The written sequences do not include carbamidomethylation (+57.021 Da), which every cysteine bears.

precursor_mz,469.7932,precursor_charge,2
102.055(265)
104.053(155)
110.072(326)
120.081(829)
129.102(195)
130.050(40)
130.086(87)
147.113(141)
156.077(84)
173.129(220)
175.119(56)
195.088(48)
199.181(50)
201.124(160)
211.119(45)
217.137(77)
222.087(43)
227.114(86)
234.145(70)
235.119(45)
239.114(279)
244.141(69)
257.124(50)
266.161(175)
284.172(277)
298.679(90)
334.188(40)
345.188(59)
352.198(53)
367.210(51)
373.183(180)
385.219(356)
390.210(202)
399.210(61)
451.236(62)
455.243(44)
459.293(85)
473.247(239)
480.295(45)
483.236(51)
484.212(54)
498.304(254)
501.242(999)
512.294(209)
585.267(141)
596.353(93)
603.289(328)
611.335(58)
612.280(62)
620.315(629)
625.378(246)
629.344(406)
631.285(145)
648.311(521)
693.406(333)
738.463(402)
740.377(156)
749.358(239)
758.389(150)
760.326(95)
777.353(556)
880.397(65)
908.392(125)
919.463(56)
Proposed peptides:
#1 TVIIISHR, probability 0.90
PTMs: none | Mass error: +1.0 ppm | Bond coverage: 5 of 7
Annotation: 738.463 (y6), 110.072 (imm. H), 625.378 (y5), 173.129 (a2), 512.294 (y4), 201.124 (b2), 399.210 (y3), 175.119 (y1)

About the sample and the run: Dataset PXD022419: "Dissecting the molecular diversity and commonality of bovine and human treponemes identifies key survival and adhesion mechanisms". Conditions of this sample: organism: Treponema phagedenis; material: cell pellet. Protease used: trypsin. Instrument: Q Exactive.